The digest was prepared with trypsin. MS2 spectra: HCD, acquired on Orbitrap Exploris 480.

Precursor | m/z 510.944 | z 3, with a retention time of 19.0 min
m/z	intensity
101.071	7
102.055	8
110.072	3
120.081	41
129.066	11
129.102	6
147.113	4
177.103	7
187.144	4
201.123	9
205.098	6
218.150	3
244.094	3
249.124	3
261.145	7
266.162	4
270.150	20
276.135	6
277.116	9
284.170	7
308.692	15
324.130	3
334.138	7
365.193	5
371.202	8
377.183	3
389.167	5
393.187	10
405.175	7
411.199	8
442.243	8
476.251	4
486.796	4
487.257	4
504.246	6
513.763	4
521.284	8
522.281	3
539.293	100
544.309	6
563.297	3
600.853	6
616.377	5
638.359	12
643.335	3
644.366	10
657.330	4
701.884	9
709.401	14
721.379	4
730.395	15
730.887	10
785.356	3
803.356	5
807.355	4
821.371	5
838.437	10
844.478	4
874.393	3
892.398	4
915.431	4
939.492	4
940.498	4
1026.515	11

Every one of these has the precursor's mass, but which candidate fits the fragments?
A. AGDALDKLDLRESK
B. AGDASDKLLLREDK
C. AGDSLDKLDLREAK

C: AGDSLDKLDLREAK. b and y ions that find a matching peak: 6 for A, 6 for B and 15 for C.

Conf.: high, 99%
Peak annotations: 147.11: y1 +K; 218.15: y2 +A; 616.38: y5 +LRE; 308.69: y5(2+); 844.48: y7 +LD; 486.80: y8(2+) +K; 544.31: y9(2+) +D; 600.85: y10(2+) +L; 644.37: y11(2+) +S; 701.88: y12(2+) +D; 730.40: y13(2+) +G; 129.07: b2 +AG; 244.09: b3 +D; 915.43: b9; 657.33: b12(2+) +LRE; 129.10: y1-H2O; 201.12: y2-NH3; 721.38: y13-H2O(2+); 101.07: a2; 102.06: imm(E)
Apparently also in the isolation window: AGFEVSTEAVPASHK (3+), giving 276.14: b3; 284.17: y2; 371.20: y3; 405.18: b4; 442.24: y4; 504.25: b5; 539.29: y5; 638.36: y6; 709.40: y7; 821.37: b8; 838.44: y8; 892.40: b9; 939.49: y9; 1026.52: y10